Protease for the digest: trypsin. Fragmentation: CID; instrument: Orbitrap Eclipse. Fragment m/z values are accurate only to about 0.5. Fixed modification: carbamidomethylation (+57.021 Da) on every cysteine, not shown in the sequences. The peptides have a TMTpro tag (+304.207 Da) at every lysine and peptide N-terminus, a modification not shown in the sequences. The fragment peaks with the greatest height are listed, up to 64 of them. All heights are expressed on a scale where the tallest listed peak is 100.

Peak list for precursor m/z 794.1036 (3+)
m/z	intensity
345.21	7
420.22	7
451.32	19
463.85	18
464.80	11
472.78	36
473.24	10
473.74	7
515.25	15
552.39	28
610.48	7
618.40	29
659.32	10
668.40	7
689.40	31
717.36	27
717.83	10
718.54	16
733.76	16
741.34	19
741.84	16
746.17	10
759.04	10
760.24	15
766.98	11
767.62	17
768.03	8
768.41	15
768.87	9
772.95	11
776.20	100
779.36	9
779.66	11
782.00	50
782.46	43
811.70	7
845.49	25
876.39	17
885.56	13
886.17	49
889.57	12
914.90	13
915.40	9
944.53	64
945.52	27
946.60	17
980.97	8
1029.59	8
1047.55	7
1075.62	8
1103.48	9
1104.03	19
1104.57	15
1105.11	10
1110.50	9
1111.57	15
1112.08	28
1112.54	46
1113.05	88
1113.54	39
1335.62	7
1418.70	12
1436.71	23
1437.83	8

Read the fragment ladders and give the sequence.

The neutral mass calculated from the precursor m/z 794.1036 and charge 3+ is 2379.289 Da.

y ladder (C-terminus first), start = water + proton (19.018):
y1 451.32: +432.30 = K(+304.21)
y2 552.39: +101.07 = T
y3 689.40: +137.01 = H
y? 944.53: +255.13 = a mass that would fit R + V
What is left from the last y ion to MH+: 1435.77 = an open gap

b series, read from the N-terminus, starting from a proton (1.007):
b1 420.22: +419.21 = D with the terminal +304.21
b3 618.40: +198.18 = a mass that would fit P + T, or V + V
b4 717.36: +98.96 = V
b5 845.49: +128.13 = Q
b7 1047.55: +202.06 = a mass that would fit A + M, or D + S, or T + T
b? 1335.62: +288.07 = a mass that would fit C(+57.02) + Q
b? 1436.71: +101.09 = T

Partial sequence: D<gap 198.18>VQ<gap 202.06><gap 288.07>T<gap 255.13>HTK.

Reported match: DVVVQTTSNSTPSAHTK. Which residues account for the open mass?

Gap 198.18 -> VV (198.137)
Gap 202.06 -> TT (202.095)
Gap 288.07 -> SNS (288.107)
Gap 255.13 -> PSA (255.122)
The peptide's calculated mass is 2379.289 Da.

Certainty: 99%
Labelled peaks: 944.53 y6, 472.78 y6^2+, 689.40 y3, 618.40 b3, 552.39 y2, 717.36 b4, 945.52 y6 M+1, 845.49 b5, 1436.71 b11, 451.32 y1, 767.62 b12^2+, 914.90 b15^2+, 1418.70 b11-18, 717.83 y11^2+, 980.97 y16^2+, 1029.59 b7-18, 1437.83 b11 M+1, 1335.62 b10, 420.22 b1, 668.40 b10^2+, 1047.55 b7, 345.21 y3^2+